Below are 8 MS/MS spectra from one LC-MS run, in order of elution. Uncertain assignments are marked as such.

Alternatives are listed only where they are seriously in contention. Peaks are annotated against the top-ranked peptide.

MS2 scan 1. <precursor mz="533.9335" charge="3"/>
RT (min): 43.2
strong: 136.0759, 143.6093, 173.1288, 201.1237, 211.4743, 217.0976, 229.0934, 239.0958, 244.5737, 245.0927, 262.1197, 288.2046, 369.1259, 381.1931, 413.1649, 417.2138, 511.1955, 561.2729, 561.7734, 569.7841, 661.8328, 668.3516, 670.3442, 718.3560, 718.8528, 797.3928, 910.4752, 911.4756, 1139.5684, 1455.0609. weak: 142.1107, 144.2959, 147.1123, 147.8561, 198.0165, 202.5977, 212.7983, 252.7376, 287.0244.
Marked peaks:
y2	288.2046
y5	668.3516
y6	797.3928
y7	910.4752
y9++	569.7841
b2	262.1197
y9-NH3++	561.2729
y12-NH3++	718.3560
b2-NH3	245.0927
y9-NH3++ isotope	561.7734
y12-NH3++ isotope	718.8528
Possible sequences:
  FNSINNIENHEIR (0.98)
Formula: C68H106N22O23; Mass error: -0.9 ppm; Protein: Uncharacterized protein (PBANKA_0927200, A0A509AJW9); Protein positions: 349-361

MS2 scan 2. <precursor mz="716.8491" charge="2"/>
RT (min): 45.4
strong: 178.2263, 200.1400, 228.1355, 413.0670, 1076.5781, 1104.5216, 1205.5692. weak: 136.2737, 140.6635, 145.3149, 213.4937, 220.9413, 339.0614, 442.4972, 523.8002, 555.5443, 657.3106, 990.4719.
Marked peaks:
y9	990.4719
y10	1104.5216
y11	1205.5692
b2	228.1355
a2	200.1400
Possible sequences:
  NLTNDSDIADINK (0.90)
Formula: C58H97N17O25; Mass error: -0.4 ppm; Protein: Pre-mRNA-processing factor 6, putative (PBANKA_0937400, A0A509AK68); Protein positions: 333-345

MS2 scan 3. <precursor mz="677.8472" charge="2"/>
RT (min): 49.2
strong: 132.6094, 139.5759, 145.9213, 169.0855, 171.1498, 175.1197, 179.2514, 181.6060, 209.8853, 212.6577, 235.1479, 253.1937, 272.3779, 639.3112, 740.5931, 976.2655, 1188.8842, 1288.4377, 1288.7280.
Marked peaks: none
Possible sequences: unknown

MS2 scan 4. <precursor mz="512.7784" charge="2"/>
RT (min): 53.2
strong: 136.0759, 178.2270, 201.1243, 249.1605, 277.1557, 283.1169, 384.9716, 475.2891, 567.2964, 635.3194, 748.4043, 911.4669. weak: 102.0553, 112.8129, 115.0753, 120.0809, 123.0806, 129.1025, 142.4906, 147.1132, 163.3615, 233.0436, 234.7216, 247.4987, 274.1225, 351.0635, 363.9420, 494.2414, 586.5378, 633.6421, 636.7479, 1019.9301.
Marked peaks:
y1	147.1132
y4	475.2891
y5	635.3194
y6	748.4043
y7	911.4669
b2	277.1557
y1-H2O	129.1025
a2	249.1605
internal LC[Carbamidomethyl]	274.1225
imm. Y	136.0759
Possible sequences:
  LYLC[Carbamidomethyl]LNTK (0.90)
Formula: C46H77N11O13S; Mass error: -0.1 ppm; Protein: Sentrin-specific protease 2, putative (PBANKA_1228500, A0A509AM72); Protein positions: 112-119

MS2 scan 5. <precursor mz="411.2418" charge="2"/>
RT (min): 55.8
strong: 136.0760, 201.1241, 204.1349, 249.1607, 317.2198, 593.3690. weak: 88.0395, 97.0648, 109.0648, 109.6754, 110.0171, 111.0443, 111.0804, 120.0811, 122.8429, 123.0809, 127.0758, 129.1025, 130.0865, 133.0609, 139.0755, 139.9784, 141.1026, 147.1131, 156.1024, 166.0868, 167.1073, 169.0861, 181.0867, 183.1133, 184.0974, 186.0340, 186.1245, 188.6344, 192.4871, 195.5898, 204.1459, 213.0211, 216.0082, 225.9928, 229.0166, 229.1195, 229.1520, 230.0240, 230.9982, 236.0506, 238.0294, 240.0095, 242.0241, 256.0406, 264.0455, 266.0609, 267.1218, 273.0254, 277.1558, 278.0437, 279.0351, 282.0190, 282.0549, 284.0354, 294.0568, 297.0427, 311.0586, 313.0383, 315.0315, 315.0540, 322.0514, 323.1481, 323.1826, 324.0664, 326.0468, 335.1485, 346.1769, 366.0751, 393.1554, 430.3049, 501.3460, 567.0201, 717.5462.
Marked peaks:
y1	147.1131
y2	204.1349
y3	317.2198
y4	430.3049
y5	593.3690
b2	229.1195
y1-H2O	129.1025
y1-NH3	130.0865
y2-H2O	186.1245
a1	88.0395
a2	201.1241
internal IY-CO	249.1607
internal IY	277.1558
imm. Y	136.0760
Possible sequences:
  DIYILGK (0.80)

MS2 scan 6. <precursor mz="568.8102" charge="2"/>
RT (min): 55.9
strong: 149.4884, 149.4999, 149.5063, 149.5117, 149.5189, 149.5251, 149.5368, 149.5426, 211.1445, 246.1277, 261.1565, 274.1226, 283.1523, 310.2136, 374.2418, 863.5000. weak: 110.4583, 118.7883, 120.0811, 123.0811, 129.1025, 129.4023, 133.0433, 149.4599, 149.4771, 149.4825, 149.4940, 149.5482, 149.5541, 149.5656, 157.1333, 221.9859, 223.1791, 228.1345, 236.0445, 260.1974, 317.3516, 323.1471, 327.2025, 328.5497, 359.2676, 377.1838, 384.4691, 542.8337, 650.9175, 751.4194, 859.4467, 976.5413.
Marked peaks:
y2	261.1565
y3	374.2418
y7	863.5000
b2	274.1226
y1-H2O	129.1025
b7-NH3	859.4467
a1	133.0433
a2	246.1277
internal INV	327.2025
internal NVY	377.1838
Possible sequences:
  C[Carbamidomethyl]IINVYINK (0.30)

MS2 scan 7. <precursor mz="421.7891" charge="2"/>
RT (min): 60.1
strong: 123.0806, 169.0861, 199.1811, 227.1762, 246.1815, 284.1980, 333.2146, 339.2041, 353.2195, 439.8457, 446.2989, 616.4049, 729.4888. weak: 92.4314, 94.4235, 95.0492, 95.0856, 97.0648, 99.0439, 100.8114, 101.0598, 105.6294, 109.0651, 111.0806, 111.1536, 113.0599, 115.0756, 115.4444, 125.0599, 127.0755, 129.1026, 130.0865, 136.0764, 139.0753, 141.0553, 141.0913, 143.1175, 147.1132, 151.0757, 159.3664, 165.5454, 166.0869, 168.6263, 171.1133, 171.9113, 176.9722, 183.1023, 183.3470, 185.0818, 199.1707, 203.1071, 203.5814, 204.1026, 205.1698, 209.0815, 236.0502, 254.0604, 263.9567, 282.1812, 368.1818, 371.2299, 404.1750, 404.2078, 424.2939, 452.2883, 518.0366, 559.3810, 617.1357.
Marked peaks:
y1	147.1132
y2	246.1815
y3	333.2146
y4	446.2989
y5	559.3810
y6	616.4049
y7	729.4888
b2	227.1762
b3	284.1980
y1-H2O	129.1026
y1-NH3	130.0865
a2	199.1811
internal LG-CO	143.1175
internal LG	171.1133
internal GLIS	371.2299
Possible sequences:
  ILGLISVK (0.98)
Formula: C40H75N9O10; Mass error: -0.1 ppm; Protein: Exonuclease 1 (PBANKA_1202100, A0A509ALQ1); Protein positions: 542-549

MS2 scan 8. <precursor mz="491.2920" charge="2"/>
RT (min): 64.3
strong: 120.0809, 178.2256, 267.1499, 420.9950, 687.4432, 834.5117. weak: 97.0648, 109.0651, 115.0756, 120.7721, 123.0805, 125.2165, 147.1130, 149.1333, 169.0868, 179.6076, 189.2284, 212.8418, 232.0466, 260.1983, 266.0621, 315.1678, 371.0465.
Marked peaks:
y1	147.1130
y2	260.1983
y6	687.4432
y7	834.5117
a2	267.1499
internal NSL	315.1678
imm. F	120.0809
Possible sequences:
  FFNSLLIK (0.75)

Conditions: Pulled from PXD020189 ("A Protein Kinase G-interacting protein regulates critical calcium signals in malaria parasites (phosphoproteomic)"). Sample: Plasmodium berghei ANKA. Proteins separated by SDS-PAGE, 180-220 kDa band excised, in-gel trypsin digestion, TiO2 then Fe-NTA phosphopeptide enrichment; nanoLC C18 90 min gradient, Orbitrap Fusion Lumos DDA with HCD. Conditions of this sample: strain: ANKA. The digest was prepared with trypsin. Which instrument? Orbitrap Fusion Lumos.